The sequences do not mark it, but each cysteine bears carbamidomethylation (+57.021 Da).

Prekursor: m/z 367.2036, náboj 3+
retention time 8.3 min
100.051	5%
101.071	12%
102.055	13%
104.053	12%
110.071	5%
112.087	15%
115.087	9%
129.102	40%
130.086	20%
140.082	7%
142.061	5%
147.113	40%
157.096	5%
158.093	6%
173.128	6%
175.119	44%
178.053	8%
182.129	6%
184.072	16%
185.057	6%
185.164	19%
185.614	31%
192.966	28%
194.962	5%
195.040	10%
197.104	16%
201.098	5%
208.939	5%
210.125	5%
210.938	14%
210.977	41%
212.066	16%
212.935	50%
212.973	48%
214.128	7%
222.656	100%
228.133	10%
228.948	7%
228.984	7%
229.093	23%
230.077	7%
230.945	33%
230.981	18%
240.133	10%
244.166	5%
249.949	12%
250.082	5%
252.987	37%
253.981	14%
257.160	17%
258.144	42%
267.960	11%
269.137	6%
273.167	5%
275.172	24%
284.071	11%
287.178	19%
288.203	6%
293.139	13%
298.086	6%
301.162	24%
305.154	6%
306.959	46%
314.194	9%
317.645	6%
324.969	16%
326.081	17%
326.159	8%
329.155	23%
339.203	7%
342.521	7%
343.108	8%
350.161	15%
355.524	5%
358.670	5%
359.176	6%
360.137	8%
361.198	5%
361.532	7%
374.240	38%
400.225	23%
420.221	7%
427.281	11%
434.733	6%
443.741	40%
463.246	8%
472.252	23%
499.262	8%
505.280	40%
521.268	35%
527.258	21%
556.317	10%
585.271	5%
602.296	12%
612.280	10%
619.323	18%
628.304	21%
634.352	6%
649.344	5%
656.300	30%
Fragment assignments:
mz,ion
222.656,y_3 2+
175.119,y_1
443.741,y_7 2+
656.300,b_6
301.162,b_3
400.225,y_6 2+
527.258,b_5
628.304,a_6
287.178,y_4 2+
197.104,b_2-NH3
112.087,imm. R-NH3
102.055,imm. E
427.281,y_3-NH3
556.317,y_4-NH3
314.194,y_2-NH3
463.246,b_8 2+
499.262,a_5
361.532,prec-NH3 3+
214.128,b_2
434.733,y_7-H2O 2+
158.093,y_1-NH3
361.198,prec-H2O 3+
273.167,a_3
Best hit: GRSPEEIRR
Probability: 98%
Other candidates: none close
Modified residues: none | Calculated monoisotopic mass: 1098.5894 Da | Precursor error: -0.4 ppm | Taxon: Saccharomyces cerevisiae | Observed mass: 1098.589 Da | Stretches of unproven order: G1-R2, P4-E5, I7-R8

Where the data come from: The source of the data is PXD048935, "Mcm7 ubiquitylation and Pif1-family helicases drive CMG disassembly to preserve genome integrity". This one is from Saccharomyces cerevisiae. The sample: strain: W303 background; material: cell extract immunoprecipitate; time: mid S-phase; extract: IgG immunoprecipitation, gel lane cut into 40 slices. Protease for the digest: trypsin. Instrument used: Orbitrap Exploris 480.